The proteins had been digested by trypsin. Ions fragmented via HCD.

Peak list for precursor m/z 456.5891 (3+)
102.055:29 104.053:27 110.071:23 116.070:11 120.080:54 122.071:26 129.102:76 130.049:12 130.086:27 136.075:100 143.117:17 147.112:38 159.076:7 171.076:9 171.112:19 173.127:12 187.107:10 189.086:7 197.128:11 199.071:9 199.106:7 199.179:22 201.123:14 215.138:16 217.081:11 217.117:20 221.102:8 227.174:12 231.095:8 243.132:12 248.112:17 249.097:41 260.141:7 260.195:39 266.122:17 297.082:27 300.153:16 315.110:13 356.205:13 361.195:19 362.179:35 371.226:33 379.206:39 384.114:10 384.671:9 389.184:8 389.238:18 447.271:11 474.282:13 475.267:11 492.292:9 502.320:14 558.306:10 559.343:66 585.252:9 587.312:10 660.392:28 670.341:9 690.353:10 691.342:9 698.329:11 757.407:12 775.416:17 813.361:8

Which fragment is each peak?
- y1 +K, 147.112
- y2 +L, 260.195
- y3 +E, 389.238
- y4 +I, 502.320
- y5 +G, 559.343
- y6 +T, 660.392
- y7 +D, 775.416
- b2 +QH, 266.122
- b3 +L, 379.206
- b4 +L, 492.292
- y1-H2O, 129.102
- y1-NH3, 130.086
- y3-H2O, 371.226
- y7-H2O, 757.407
- b2-H2O, 248.112
- b2-NH3, 249.097
- b3-H2O, 361.195
- b3-NH3, 362.179
- b4-H2O, 474.282
- b4-NH3, 475.267
- b6-H2O, 690.353
- b6-NH3, 691.342
- int. GI-CO, 143.117
- int. TG, 159.076
- int. GI, 171.112
- int. TD-CO, 189.086
- int. LT-H2O, 197.128
- int. TD-H2O, 199.071
- int. LL-CO, 199.179
- int. LT, 215.138
- int. TD, 217.081
- int. LL, 227.174
- int. IE, 243.132
- int. GIE, 300.153
- imm(E), 102.055
- imm(H), 110.071

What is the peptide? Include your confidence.
QHLLTDTGIELK (very strong, 99%)

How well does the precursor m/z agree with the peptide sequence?
From the calculated m/z, 456.5892, an error of -0.1 ppm follows.

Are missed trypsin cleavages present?
No site was missed.